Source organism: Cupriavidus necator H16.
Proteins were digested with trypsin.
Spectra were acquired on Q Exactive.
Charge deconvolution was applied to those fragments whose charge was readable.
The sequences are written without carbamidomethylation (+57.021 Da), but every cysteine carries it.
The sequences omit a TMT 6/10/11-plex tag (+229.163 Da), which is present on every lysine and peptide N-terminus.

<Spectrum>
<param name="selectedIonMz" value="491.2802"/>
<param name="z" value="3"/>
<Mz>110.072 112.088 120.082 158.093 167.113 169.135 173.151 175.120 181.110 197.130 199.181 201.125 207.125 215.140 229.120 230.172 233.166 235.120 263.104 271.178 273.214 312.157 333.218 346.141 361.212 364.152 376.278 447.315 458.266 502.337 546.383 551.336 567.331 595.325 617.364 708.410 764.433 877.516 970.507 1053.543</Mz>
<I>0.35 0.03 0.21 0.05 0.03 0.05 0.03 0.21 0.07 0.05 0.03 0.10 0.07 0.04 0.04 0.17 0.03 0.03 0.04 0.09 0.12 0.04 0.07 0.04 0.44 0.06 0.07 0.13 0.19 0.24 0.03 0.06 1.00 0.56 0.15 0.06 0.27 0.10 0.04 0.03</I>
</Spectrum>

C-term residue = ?
Residue: arginine (R).

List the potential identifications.
#1 MPHLFDTLIR (99%)

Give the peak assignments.
175.120 y1 +R, 502.337 y4 +TLI, 617.364 y5 +D, 764.433 y6 +F, 877.516 y7 +L, 361.212 b1 +M, 458.266 b2 +P, 595.325 b3 +H, 708.410 b4 +L, 970.507 b6 +FD, 158.093 y1-NH3, 271.178 y2-NH3, 1053.543 b7-H2O, 333.218 a1, 567.331 a3, 197.130 internal-TL-H2O, 207.125 internal-PH-CO, 215.140 internal-TL, 235.120 internal-PH, 263.104 internal-FD, 346.141 internal-FDT-H2O, 364.152 internal-FDT, 110.072 Imm-H, 112.088 Imm-R-NH3, 120.082 Imm-F, 230.172 cleaved tag

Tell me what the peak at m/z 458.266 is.
For m/z 458.266, the assignment is b2: the first 2 residues (MP), charge 1+.